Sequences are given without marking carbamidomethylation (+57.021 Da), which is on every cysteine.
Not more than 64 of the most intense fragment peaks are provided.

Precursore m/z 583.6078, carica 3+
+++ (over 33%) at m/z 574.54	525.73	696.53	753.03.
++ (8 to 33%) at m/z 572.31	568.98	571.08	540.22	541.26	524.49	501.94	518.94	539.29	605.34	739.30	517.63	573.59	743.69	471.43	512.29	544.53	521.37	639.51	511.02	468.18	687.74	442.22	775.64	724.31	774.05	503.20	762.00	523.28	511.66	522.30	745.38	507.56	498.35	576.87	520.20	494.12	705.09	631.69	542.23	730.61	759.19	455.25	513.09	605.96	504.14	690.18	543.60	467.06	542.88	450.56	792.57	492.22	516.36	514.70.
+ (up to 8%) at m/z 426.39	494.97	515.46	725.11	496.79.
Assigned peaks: 503.20 is y4, 605.34 is y9++, 540.22 is b4, 442.22 is b4-H3PO4, 696.53 is b11-H3PO4++, 753.03 is b12-H3PO4++, 745.38 is b11++ or b6-H3PO4
Sequence: RS(ph)ESFRFQQENLK
Probability: 0.90
Alternatives: RSES(ph)FRFQQENLK, probability 0.10
PTMs: phosphorylation on S2
Molecular formula: C72H114N23O26P
Precursor error: -1.6 ppm
Intensity explained: 15%
From protein: Phosphoinositide 3-kinase adapter protein 1 (Pik3ap1, Q9EQ32)
Protein positions: 639-651
Order taken from the database: R1-S4, F5-Q9, E10-K13

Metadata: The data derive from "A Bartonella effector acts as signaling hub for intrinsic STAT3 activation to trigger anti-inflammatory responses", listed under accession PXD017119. Taxon: Mus musculus. Sample details: strain: JAWS II; extract: TiO2 phosphopeptide enrichment. Data acquired on LTQ Orbitrap Elite. Fragment tolerance: 0.5 m/z.